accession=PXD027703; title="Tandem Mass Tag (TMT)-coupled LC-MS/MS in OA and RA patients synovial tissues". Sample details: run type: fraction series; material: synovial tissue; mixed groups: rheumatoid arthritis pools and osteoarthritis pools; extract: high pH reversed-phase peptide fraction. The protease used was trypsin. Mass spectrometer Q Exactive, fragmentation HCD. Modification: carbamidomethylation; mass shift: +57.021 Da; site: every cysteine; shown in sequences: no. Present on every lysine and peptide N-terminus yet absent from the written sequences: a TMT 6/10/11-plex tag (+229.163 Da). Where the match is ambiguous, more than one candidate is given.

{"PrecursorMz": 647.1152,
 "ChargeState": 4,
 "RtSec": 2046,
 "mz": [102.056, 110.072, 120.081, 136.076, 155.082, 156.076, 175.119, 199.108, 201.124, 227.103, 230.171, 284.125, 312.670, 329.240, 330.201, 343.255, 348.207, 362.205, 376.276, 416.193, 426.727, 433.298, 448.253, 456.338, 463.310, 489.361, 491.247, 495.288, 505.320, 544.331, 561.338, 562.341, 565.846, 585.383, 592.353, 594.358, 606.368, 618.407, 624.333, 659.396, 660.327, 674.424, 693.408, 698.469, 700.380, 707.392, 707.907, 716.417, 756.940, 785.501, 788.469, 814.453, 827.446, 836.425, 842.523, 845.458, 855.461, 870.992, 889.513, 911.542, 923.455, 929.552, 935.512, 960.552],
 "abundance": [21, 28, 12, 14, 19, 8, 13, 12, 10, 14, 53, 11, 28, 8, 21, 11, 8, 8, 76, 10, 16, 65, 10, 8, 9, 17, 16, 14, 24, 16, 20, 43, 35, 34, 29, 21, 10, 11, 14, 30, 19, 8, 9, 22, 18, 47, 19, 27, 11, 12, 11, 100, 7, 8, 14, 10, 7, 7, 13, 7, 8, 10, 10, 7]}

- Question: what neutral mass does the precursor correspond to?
  The value is 2584.432 Da, the product of (m/z − 1.00728) and 4.

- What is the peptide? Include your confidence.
  VESDLKGPEVDIEGPEGK
Match probability: 0.99

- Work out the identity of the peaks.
  814.45 -> b11²⁺, 376.28 -> y1, 433.30 -> y2, 230.17 -> whole tag, 562.34 -> y3, 565.85 -> b6²⁺, 659.40 -> y4, 716.42 -> y5, 330.20 -> y4²⁺, 102.06 -> immonium E, 594.36 -> b7²⁺, 155.08 -> internal-GP, 544.33 -> y3-H2O, 227.10 -> internal-PE, 199.11 -> internal-PE-CO, 756.94 -> b10²⁺, 284.13 -> internal-GPE, 845.46 -> y6, 935.51 -> b13²⁺, 329.24 -> b1, 870.99 -> b12²⁺, 827.45 -> y6-H2O

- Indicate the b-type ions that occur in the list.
  b1, b6, b7, b10, b11, b12 and b13.